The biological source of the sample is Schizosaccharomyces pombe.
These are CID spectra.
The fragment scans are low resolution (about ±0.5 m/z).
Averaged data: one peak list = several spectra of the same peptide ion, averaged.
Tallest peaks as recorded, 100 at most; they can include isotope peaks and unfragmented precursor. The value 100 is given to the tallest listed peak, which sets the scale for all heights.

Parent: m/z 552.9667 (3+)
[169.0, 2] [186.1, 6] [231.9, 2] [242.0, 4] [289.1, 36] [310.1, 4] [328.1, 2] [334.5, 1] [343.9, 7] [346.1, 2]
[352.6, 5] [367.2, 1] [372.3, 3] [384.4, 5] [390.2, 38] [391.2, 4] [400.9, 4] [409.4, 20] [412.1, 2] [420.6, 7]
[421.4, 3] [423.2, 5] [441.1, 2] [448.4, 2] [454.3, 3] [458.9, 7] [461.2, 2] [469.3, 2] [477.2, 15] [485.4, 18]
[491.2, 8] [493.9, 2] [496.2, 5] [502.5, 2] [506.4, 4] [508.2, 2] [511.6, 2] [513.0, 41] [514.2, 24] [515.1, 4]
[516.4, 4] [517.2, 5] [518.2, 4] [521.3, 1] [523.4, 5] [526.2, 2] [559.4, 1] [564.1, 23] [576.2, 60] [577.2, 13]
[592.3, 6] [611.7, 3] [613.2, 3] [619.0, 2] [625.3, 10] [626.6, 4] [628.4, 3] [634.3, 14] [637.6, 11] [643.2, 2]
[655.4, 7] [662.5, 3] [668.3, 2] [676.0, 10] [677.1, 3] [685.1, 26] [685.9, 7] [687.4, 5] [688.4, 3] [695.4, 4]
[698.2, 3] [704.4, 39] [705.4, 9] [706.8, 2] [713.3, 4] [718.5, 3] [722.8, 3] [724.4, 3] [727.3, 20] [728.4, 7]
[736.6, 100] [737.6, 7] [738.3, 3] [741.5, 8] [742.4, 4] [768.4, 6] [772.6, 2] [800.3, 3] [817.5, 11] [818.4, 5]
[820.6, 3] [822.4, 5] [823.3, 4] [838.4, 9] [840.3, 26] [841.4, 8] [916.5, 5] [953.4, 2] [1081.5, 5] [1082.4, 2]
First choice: ANPTFPIVLQWTGGR (prob. 99%)
Modified residues: none
Chemical formula: C77H117N21O20
Monoisotopic mass: 1655.8784 Da
Source protein: Fatty acid synthase subunit beta (fas1, Q9UUG0)
Protein's organism: Schizosaccharomyces pombe
Marked peaks:
  289.1 y3
  390.2 y4
  576.2 y5
  704.4 y6
  817.5 y7
  409.4 y7²⁺
  916.5 y8
  458.9 y8²⁺
  564.1 y10²⁺
  637.6 y11²⁺
  736.6 y13²⁺
  186.1 b2
  741.5 b7
  840.3 b8
  953.4 b9
  477.2 b9²⁺
  1081.5 b10
  634.3 b11²⁺
  685.1 b12²⁺
  727.3 y13-H2O²⁺
  625.3 b11-H2O²⁺
  676.0 b12-H2O²⁺
  391.2 y4 M+1
  577.2 y5 M+1
  705.4 y6 M+1
  742.4 b7 M+1
  818.4 y7 M+1
  841.4 b8 M+1
  1082.4 b10 M+1